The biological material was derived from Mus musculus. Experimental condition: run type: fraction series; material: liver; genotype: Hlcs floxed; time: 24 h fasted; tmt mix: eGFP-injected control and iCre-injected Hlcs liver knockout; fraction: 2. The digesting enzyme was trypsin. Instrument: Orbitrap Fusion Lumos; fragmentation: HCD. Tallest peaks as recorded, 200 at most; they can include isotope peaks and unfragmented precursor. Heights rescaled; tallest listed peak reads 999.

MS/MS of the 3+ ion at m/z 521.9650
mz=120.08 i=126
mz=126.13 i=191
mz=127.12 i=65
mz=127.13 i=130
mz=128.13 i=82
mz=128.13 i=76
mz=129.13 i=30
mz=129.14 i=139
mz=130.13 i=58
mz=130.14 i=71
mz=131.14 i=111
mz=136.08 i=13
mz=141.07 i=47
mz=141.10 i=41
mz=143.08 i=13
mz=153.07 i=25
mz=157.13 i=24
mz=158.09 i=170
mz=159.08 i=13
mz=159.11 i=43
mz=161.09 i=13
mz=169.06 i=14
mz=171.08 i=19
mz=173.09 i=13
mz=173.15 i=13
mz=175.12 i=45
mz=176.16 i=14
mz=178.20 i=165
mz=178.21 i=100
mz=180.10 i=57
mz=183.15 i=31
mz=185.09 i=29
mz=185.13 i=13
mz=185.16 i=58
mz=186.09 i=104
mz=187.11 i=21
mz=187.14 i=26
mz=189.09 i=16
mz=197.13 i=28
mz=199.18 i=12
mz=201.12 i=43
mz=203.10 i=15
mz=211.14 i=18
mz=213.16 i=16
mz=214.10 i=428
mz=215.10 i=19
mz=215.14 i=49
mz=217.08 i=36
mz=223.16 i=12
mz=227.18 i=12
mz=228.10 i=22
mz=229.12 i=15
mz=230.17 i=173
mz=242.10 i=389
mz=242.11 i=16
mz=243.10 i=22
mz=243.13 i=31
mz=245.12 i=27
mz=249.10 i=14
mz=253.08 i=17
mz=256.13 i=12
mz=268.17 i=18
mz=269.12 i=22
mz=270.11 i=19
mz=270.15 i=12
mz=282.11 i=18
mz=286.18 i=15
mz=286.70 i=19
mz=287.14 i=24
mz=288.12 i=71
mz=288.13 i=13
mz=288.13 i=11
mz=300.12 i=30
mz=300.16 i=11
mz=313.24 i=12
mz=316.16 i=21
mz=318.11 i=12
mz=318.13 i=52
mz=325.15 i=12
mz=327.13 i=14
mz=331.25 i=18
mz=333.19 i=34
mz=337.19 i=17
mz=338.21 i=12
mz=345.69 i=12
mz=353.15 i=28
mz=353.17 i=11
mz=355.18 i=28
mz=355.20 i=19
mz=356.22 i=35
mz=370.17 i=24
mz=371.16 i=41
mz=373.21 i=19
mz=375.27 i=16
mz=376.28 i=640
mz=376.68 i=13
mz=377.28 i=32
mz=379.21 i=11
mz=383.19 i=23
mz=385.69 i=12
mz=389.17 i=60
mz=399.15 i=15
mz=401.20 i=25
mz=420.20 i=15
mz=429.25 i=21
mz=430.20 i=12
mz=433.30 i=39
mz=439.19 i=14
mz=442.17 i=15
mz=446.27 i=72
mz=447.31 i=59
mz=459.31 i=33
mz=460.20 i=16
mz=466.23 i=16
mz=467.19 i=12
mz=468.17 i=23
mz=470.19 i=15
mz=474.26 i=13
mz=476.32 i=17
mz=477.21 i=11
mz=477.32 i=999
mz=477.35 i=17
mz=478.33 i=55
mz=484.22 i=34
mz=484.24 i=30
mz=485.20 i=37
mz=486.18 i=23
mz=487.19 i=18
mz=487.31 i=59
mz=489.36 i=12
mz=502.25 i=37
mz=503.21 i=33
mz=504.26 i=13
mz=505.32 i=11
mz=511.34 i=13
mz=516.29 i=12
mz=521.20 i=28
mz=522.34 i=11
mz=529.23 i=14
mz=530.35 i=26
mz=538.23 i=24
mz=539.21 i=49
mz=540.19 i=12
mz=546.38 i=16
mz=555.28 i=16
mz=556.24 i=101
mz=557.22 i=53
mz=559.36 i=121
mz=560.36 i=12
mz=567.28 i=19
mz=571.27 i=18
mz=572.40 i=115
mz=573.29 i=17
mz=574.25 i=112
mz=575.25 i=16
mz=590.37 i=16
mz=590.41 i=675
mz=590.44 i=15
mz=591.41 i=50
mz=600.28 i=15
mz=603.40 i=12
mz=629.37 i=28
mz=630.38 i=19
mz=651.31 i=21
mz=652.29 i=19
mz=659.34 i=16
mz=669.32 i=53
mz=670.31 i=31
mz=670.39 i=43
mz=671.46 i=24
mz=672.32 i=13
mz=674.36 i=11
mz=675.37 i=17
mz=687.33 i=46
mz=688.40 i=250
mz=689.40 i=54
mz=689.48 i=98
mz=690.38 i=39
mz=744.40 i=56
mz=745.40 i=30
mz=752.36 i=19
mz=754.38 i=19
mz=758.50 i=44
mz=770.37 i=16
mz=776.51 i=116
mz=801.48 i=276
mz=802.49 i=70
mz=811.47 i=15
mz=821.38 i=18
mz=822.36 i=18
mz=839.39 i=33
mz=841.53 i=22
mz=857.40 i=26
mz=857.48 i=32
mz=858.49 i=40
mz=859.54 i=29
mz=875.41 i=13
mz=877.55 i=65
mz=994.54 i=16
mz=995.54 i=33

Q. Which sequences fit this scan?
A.
#1 NATTDALTSVLTK[TMT6plex], 0.99

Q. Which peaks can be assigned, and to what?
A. 477.32 -> y2, 590.41 -> y3, 376.28 -> y1, 126.13 -> reporter ion, 230.17 -> cleaved tag, 158.09 -> a2, 129.14 -> reporter ion, 127.13 -> reporter ion, 776.51 -> y5, 572.40 -> y3-H2O, 574.25 -> b6, 131.14 -> reporter ion, 186.09 -> b2, 556.24 -> b6-H2O, 689.48 -> y4, 128.13 -> reporter ion, 128.13 -> reporter ion, 130.14 -> reporter ion, 288.12 -> internal TDA, 127.12 -> reporter ion, 877.55 -> y6, 389.17 -> internal ATTD, 487.31 -> y7-NH3^2, 130.13 -> reporter ion, 185.16 -> internal VL-CO, 478.33 -> y2 13C, 669.32 -> b7-H2O, 557.22 -> b6-NH3, 318.13 -> internal TTD, 591.41 -> y3 13C, 215.14 -> internal LT, 687.33 -> b7, 758.50 -> y5-H2O, 159.11 -> internal SV-CO, 371.16 -> b4-NH3, 485.20 -> b5-H2O, 217.08 -> internal TD, 503.21 -> b5, 459.31 -> y2-H2O, 377.28 -> y1 13C, 670.31 -> b7-NH3, 300.12 -> internal TTD-H2O, 129.13 -> reporter ion, 859.54 -> y6-H2O, 185.09 -> internal TT-H2O, 197.13 -> internal LT-H2O, 187.14 -> internal LT-CO, 857.40 -> b9-H2O, 401.20 -> internal TDAL, 287.14 -> b3, 370.17 -> b4-H2O, 671.46 -> y4-H2O, 157.13 -> internal AL-CO, 486.18 -> b5-NH3, 269.12 -> b3-H2O, 187.11 -> internal SV, 373.21 -> internal ALTS, 286.70 -> y3-H2O^2, 270.11 -> b3-NH3, 171.08 -> internal TS-H2O, 268.17 -> internal ALT-H2O, 189.09 -> internal TS, 770.37 -> b8-H2O, 659.34 -> a7, 575.25 -> b6 13C, 213.16 -> internal VL, 286.18 -> internal ALT, 203.10 -> internal TT, 169.06 -> b2-NH3, 185.13 -> internal AL, 875.41 -> b9, 173.09 -> internal AT, 161.09 -> internal TS-CO, 516.29 -> precursor-NH3^3, 300.16 -> internal DAL

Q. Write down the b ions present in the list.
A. b2, b3, b5, b6, b7 and b9.

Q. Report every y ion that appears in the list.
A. y1, y2, y3, y4, y5 and y6.

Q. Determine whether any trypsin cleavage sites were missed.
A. There are none.